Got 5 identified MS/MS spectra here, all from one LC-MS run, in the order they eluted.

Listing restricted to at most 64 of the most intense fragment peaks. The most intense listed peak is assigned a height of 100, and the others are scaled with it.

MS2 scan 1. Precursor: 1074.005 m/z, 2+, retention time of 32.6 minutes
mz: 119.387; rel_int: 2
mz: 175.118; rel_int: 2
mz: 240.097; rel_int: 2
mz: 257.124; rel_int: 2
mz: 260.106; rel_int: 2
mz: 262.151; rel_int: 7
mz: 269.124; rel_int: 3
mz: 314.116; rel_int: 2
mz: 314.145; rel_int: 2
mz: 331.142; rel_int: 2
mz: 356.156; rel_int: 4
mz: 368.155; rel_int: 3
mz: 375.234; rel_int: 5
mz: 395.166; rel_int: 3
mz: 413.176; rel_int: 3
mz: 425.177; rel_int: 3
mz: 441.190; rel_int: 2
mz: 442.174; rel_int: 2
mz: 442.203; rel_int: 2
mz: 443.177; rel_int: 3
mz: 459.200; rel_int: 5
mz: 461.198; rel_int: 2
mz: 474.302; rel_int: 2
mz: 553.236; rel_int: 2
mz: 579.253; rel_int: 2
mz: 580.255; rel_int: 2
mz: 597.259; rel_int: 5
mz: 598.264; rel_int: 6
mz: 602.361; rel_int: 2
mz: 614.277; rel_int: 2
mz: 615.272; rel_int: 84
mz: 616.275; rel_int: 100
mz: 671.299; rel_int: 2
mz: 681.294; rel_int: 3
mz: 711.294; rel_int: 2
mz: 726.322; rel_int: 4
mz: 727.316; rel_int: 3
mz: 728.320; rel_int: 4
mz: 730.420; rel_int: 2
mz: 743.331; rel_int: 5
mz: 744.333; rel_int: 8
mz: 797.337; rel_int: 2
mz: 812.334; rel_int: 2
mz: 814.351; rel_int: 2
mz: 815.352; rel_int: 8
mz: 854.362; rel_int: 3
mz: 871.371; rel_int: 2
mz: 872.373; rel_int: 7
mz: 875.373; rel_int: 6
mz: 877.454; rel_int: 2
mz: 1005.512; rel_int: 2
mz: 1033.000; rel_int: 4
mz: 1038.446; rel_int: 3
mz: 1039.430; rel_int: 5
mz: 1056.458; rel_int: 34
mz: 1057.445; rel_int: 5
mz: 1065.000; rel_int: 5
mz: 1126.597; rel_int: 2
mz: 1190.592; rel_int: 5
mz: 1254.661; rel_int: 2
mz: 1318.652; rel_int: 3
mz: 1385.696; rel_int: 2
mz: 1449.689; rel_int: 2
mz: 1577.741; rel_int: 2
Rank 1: QQQGQQMQGQQM(ox)QQVISR (prob. 90%)
Peak identities: y1 175.118 | y2 262.151 | y3 375.234 | y4 474.302 | y5 602.361 | y6 730.420 | y7 877.454 | y8 1005.512 | y10 1190.592 | y11 1318.652 | y12 1449.689 | y13 1577.741 | b2 257.124 | b4 442.203 | y10-CH4SO 1126.597 | y12-CH4SO 1385.696 | b2-NH3 240.097 | b3-NH3 368.155 | b4-NH3 425.177 | b5-NH3 553.236 | b6-NH3 681.294 | b7-NH3 812.334 | parent-H2O 2+ 1065.000

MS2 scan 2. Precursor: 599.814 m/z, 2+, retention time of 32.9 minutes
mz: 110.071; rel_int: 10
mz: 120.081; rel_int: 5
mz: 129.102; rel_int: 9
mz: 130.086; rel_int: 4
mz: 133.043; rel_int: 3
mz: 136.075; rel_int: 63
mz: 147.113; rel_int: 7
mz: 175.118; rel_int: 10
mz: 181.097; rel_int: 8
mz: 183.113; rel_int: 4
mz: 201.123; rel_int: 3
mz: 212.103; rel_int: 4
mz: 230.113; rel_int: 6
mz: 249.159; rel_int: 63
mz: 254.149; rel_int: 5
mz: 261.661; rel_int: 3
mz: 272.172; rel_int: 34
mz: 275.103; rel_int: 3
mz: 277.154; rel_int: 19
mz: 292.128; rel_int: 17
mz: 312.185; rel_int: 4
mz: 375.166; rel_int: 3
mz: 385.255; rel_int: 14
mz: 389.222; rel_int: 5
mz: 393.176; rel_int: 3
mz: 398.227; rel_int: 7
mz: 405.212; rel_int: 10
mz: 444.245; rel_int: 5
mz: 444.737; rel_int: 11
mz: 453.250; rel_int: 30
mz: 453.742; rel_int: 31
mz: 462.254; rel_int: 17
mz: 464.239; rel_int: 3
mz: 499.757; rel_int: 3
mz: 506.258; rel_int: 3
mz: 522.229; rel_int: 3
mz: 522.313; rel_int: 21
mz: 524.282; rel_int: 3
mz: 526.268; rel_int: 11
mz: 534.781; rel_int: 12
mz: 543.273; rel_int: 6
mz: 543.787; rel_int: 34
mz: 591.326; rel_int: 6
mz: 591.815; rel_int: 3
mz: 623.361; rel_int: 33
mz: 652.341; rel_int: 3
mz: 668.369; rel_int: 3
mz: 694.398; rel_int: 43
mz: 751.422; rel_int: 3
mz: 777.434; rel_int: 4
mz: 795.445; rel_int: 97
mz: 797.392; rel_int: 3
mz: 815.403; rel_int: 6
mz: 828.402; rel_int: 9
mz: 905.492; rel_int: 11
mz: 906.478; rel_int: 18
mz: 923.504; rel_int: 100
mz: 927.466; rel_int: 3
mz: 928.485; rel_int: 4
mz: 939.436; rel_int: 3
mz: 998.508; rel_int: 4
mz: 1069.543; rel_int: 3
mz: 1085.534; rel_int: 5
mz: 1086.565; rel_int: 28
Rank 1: ISAVC(cam)HDGVLK (prob. 90%)
Peak identities: y1 147.113 | y6 668.369 | y7 828.402 | y8 927.466 | y8 2+ 464.239 | y9 998.508 | y9 2+ 499.757 | y10 1085.534 | y10 2+ 543.273 | b2 201.123 | b9 939.436 | y1-H2O 129.102 | y1-NH3 130.086 | b2-H2O 183.113 | b3-H2O 254.149 | immonium H 110.071 | immonium C(cam) 133.043
Another precursor seems to contribute: IYQTATHLPR, charge 2, m/z 600.33; its peaks: y1 175.118 | y2 272.172 | b2 277.154 | y3 385.255 | b3 405.212 | b4 506.258 | y4 522.313 | y5 623.361 | y6 694.398 | y7 795.445 | b7 815.403 | y8 923.504 | b8 928.485 | y9 1086.565

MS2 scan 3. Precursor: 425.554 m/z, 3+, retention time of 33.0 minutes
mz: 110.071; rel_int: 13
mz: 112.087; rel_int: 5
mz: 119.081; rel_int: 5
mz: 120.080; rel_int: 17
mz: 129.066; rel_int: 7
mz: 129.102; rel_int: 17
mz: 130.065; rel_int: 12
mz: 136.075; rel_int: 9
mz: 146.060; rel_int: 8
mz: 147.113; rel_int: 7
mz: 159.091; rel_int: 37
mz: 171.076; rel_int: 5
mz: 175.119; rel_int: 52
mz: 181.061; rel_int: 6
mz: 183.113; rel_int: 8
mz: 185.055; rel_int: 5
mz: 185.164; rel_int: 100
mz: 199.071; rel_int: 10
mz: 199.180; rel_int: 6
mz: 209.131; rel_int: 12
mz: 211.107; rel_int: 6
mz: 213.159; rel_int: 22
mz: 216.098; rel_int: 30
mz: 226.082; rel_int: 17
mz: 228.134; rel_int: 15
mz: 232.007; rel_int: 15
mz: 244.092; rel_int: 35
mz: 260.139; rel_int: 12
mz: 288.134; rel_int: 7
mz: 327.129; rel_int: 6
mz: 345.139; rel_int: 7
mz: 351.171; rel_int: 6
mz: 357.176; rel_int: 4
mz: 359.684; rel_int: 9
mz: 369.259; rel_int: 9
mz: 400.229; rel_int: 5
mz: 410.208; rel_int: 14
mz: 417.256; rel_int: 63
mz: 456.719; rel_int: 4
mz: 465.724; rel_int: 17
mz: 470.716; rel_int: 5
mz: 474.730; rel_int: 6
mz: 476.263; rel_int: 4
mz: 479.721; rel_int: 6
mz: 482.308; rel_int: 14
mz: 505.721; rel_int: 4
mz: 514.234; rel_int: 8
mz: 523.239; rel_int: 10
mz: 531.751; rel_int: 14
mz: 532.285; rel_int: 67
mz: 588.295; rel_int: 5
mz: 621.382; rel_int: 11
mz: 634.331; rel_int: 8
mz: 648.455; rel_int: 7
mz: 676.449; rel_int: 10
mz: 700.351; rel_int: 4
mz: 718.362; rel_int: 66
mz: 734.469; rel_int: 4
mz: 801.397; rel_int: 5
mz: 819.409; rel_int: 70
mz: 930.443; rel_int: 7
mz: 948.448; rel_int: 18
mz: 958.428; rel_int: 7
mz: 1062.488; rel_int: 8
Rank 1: VLNETWDGGKR (prob. 99%)
Peak identities: y1 175.119 | y4 417.256 | y4 2+ 209.131 | y5 532.285 | y6 718.362 | y6 2+ 359.684 | y7 819.409 | y7 2+ 410.208 | y8 948.448 | y8 2+ 474.730 | y9 1062.488 | y9 2+ 531.751 | y10 2+ 588.295 | b2 213.159 | y4-NH3 400.229 | y6-H2O 700.351 | y6-NH3 2+ 351.171 | y7-H2O 801.397 | y8-H2O 930.443 | y8-H2O 2+ 465.724 | y9-NH3 2+ 523.239 | a2 185.164 | NE-CO internal 216.098 | NE-H2O internal 226.082 | LN internal 228.134 | NE internal 244.092 | TW-CO internal 260.139 | TW internal 288.134 | NET-H2O internal 327.129 | NET internal 345.139 | LNE internal 357.176 | immonium R-NH3 112.087 | immonium W 159.091

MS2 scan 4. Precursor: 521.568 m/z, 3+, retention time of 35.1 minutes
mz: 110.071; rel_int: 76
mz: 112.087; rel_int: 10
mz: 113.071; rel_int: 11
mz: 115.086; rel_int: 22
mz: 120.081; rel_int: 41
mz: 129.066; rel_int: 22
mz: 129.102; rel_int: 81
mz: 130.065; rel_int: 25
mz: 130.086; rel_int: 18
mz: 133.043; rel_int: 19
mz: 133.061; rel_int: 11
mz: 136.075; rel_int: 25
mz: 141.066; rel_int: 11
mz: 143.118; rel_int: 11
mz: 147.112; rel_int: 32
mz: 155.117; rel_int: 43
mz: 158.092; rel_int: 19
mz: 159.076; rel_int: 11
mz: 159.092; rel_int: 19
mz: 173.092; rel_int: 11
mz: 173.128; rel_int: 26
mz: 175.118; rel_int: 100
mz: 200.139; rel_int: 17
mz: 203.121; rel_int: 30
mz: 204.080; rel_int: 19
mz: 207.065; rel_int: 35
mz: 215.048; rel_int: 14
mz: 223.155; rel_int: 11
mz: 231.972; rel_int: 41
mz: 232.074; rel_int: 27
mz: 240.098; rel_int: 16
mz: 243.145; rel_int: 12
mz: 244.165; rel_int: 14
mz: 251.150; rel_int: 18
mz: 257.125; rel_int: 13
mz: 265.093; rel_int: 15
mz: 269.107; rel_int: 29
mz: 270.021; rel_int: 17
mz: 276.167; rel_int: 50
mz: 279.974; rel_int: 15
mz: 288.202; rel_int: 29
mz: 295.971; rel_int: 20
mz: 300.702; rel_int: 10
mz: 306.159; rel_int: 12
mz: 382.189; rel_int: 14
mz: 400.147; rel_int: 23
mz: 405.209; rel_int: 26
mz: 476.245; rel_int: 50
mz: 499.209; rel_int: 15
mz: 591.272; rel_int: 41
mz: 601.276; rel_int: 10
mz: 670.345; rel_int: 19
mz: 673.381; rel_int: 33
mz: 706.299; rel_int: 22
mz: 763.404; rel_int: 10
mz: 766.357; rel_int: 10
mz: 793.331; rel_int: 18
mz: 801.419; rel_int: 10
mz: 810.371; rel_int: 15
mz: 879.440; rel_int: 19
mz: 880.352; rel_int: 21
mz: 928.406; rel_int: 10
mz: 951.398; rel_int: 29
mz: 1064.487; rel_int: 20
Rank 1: VMMHLASSDDAETR (prob. 99%)
Peak identities: y1 175.118 | y2 276.167 | y3 405.209 | y4 476.245 | y5 591.272 | y6 706.299 | y7 793.331 | y8 880.352 | y9 951.398 | y10 1064.487 | y11 2+ 601.276 | b4 499.209 | y1-NH3 158.092 | a2 203.121 | MHL internal 382.189 | MMH internal 400.147 | immonium H 110.071 | immonium R-NH3 112.087

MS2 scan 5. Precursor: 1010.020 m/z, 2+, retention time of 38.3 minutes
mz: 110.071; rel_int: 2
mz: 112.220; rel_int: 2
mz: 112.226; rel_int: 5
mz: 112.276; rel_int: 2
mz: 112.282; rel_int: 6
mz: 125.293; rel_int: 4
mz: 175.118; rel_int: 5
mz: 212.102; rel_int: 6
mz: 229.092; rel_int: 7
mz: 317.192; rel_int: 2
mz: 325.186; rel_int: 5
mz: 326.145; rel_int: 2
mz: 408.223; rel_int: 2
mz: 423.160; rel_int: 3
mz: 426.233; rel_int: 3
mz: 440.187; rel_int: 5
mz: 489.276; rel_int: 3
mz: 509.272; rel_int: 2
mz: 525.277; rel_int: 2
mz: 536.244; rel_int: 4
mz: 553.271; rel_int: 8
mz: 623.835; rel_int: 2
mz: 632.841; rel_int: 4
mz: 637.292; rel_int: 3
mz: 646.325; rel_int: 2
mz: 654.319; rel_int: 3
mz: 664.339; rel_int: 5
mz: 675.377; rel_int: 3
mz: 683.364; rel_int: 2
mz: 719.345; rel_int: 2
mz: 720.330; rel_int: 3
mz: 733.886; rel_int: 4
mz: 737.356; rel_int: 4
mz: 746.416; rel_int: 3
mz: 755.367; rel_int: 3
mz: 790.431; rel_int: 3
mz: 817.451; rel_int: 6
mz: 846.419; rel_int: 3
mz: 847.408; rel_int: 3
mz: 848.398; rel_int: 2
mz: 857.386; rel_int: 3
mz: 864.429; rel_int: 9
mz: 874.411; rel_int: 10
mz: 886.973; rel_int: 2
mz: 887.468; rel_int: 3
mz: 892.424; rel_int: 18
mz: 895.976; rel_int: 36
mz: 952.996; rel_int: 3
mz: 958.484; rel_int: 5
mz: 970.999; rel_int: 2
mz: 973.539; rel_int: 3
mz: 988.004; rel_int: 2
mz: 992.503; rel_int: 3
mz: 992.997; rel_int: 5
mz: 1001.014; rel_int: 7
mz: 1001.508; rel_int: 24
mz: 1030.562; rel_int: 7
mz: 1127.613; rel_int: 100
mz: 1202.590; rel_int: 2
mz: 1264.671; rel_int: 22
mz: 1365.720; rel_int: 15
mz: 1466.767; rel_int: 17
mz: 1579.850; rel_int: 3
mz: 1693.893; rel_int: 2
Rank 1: NNPNLTTHPGGVAASVTAAAR (prob. 99%)
Peak identities: y1 175.118 | y3 317.192 | y5 489.276 | y7 675.377 | y8 746.416 | y9 817.451 | y11 973.539 | y12 1030.562 | y13 1127.613 | y14 1264.671 | y14 2+ 632.841 | y15 1365.720 | y15 2+ 683.364 | y16 1466.767 | y16 2+ 733.886 | y17 1579.850 | y17 2+ 790.431 | y18 1693.893 | y19 2+ 895.976 | y20 2+ 952.996 | b2 229.092 | b3 326.145 | b4 440.187 | b5 553.271 | b6 654.319 | b7 755.367 | b8 892.424 | b12 1202.590 | y14-H2O 2+ 623.835 | y19-H2O 2+ 886.973 | y19-NH3 2+ 887.468 | b4-NH3 423.160 | b5-NH3 536.244 | b6-NH3 637.292 | b7-H2O 737.356 | b8-H2O 874.411 | a5 525.277 | a8 864.429 | parent-H2O 2+ 1001.014 | parent-NH3 2+ 1001.508 | NP internal 212.102 | PNL internal 325.186 | PNLT internal 426.233 | PNLTTH internal 664.339 | immonium H 110.071

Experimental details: Alkaline extraction (pH 12.5), acid precipitation (pH 4.5), resolubilization at pH 7.2, 3 kDa ultrafiltration; DTT/IAA, S-trap trypsin digestion; nanoLC C18 100-min gradient, Orbitrap Exploris 480 DDA. Cleavage enzyme: trypsin. Spectra from Orbitrap Exploris 480, fragmentation method HCD.